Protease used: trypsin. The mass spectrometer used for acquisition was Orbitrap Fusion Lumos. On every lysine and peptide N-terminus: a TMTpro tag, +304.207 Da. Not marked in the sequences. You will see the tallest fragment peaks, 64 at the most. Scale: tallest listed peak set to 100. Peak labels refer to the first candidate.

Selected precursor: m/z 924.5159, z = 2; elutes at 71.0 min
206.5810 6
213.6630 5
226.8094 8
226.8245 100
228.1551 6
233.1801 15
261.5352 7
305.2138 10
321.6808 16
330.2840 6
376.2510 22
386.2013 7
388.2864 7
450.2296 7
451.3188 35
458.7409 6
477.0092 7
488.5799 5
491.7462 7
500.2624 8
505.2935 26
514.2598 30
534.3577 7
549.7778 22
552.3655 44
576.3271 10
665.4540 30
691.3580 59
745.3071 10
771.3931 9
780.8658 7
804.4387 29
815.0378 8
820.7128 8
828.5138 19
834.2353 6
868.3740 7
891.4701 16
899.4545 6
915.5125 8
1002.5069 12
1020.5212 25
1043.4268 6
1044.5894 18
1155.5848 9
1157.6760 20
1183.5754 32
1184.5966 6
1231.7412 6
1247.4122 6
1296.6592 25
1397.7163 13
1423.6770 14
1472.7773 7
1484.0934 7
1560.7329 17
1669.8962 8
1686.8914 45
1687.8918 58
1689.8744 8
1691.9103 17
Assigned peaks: 451.3188 is y1 +K | 552.3655 is y2 +T | 665.4540 is y3 +I | 828.5138 is y4 +Y | 1044.5894 is y6 +SE | 1157.6760 is y7 +I | 1472.7773 is y10 +EAD | 376.2510 is b1 +A | 505.2935 is b2 +E | 576.3271 is b3 +A | 691.3580 is b4 +D | 804.4387 is b5 +I | 891.4701 is b6 +S | 1020.5212 is b7 +E | 1183.5754 is b8 +Y | 1296.6592 is b9 +I | 1397.7163 is b10 +T | 534.3577 is y2-H2O | 1002.5069 is b7-H2O | 1155.5848 is a8 | 915.5125 is p-H2O++ | 305.2138 is tag ion
Best match: AEADISEYITK
Est. probability: 99%
Theoretical neutral mass: 1847.0173 Da
Cleavages seen: 10 of 10
Precursor neutral mass: 1847.017 Da
Stretches of unproven order: none